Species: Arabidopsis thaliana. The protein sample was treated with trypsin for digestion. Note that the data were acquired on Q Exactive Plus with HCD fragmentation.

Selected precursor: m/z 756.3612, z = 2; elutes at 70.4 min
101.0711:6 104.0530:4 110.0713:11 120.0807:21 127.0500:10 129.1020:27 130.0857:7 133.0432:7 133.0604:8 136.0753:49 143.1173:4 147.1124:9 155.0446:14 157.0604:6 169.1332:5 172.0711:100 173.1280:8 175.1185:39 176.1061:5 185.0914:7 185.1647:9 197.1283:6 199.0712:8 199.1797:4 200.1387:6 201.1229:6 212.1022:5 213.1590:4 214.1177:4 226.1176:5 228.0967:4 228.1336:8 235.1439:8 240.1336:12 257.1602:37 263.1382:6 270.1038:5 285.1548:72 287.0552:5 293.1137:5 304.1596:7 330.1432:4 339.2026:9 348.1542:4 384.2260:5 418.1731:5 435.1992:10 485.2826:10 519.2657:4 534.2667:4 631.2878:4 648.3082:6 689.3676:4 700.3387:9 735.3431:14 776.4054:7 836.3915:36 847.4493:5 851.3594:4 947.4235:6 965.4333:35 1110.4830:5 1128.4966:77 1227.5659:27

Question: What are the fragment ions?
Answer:
- y_1, 175.1185
- y_2, 304.1596
- y_3, 435.1992
- y_4, 534.2667
- y_5, 648.3082
- y_6, 735.3431
- y_7, 836.3915
- y_8, 965.4333
- y_9, 1128.4966
- y_10, 1227.5659
- b_2, 172.0711
- b_3, 285.1548
- b_4, 384.2260
- y_3-NH3, 418.1731
- y_5-NH3, 631.2878
- y_8-H2O, 947.4235
- y_9-H2O, 1110.4830
- b_2-NH3, 155.0446
- a_3, 257.1602
- int. IV-CO, 185.1647
- int. NI-CO, 200.1387
- int. IV, 213.1590
- int. NV, 214.1177
- int. NI, 228.1336
- int. VY-CO, 235.1439
- int. VY, 263.1382
- int. YE, 293.1137
- Imm-M, 104.0530
- Imm-Y, 136.0753

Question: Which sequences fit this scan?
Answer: GNIVYETSNVMER
Confidence: 0.99

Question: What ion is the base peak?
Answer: m/z 172.0711 is identified as b_2, representing the first 2 residues (GN), charge 1+.

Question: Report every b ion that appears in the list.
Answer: b2, b3 and b4.

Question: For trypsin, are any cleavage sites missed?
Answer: No, none.

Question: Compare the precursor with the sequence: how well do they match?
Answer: Calculated m/z: 756.3616; error: -0.5 ppm.